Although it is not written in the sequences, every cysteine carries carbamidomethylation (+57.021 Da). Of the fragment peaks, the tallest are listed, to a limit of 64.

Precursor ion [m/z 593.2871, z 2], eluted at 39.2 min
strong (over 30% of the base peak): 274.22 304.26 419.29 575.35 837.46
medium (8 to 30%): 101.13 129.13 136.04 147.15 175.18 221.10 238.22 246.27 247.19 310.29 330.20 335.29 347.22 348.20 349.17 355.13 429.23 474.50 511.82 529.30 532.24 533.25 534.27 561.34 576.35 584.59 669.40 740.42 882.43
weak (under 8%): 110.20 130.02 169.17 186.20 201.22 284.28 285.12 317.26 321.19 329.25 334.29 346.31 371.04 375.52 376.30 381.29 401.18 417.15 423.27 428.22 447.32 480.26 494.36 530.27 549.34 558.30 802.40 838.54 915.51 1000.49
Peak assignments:
y1	175.18
y2	304.26
y3	419.29
y4	532.24
y5	669.40
y5²⁺	335.29
y6	740.42
y7	837.46
y9²⁺	511.82
b2	221.10
b3	349.17
b8	882.43
y3-H2O	401.18
b4-H2O	428.22
b4-NH3	429.23
a3	321.19
prec-H2O²⁺	584.59
immonium H	110.20
y7 M+1	838.54
Peptide matches:
#1 YGQPAHLDER (secure, 99%)
Mass error: +1.9 ppm | Bond coverage: 9 of 9 | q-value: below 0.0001 | Measured neutral mass: 1184.560 Da

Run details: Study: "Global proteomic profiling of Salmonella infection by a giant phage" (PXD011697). Species of origin: Salmonella phage SPN3US. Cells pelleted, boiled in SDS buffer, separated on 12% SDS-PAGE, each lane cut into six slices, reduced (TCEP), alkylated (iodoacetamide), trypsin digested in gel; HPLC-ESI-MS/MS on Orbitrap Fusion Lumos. Sample details: material: cells; medium: M9CA medium with glucose. Digested with trypsin. Instrument = Orbitrap Fusion Lumos. Fragment m/z values are accurate only to about 0.5.